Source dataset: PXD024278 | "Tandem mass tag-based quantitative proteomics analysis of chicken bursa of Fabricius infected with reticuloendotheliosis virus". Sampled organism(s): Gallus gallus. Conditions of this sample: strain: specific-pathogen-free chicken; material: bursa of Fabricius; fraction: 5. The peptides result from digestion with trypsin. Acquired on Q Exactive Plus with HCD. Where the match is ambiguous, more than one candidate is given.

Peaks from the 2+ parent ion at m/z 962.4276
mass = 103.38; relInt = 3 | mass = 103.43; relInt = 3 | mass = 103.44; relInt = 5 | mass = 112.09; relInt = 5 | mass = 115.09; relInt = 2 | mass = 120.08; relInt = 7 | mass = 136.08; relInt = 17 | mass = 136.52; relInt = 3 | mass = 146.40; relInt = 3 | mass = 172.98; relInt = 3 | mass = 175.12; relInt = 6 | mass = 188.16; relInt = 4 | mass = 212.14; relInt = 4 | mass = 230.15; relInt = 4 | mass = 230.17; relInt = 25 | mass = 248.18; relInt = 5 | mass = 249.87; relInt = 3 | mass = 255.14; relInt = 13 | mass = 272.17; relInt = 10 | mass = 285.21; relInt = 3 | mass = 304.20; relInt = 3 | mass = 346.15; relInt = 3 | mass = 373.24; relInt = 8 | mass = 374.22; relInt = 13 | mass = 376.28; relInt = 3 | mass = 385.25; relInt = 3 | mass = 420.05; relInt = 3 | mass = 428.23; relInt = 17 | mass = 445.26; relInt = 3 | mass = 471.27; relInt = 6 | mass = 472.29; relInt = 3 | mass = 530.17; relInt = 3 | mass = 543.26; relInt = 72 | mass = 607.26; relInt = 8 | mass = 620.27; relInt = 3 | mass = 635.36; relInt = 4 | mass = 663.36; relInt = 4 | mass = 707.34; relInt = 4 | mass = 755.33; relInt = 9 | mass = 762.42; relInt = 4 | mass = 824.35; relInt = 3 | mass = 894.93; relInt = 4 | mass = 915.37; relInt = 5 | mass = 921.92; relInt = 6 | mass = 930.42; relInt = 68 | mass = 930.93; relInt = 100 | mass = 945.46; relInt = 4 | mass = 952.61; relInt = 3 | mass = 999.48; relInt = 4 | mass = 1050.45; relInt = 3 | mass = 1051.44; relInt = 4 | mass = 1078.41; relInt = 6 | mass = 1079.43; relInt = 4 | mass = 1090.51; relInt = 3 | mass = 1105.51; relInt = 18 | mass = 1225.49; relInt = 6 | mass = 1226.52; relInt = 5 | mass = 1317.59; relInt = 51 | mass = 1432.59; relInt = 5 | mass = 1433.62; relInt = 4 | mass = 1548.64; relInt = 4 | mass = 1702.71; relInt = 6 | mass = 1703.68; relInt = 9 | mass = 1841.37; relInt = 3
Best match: [+229.1629]-M[+15.9949]DDPDC[+57.0215]YFYSLPR - very high
Molecular formula: C82[13C]4H123N18[15N]O27S2; Precursor error: +1.3 ppm; Share of listed intensity explained: 69%; Source protein: Kynurenine--oxoglutarate transaminase 3 (KYAT3, A0A8V0ZT89); Protein positions: 436-448; Organism: Gallus gallus; Observed mass: 1922.841 Da
Assignments: 175.12 = y(1), 272.17 = y(2), 385.25 = y(3), 472.29 = y(4), 1105.51 = y(8), 1317.59 = y(10), 607.26 = b(3), 255.14 = y(2)-NH3, 428.23 = b(2)-CH4SO, 543.26 = b(3)-CH4SO, 755.33 = b(5)-CH4SO, 915.37 = b(6)-CH4SO, 930.42 = precursor-CH4SO++, 112.09 = imm. R-NH3, 120.08 = imm. F, 136.08 = imm. Y, 230.17 = whole tag, 930.93 = precursor-CH4SO++ M+1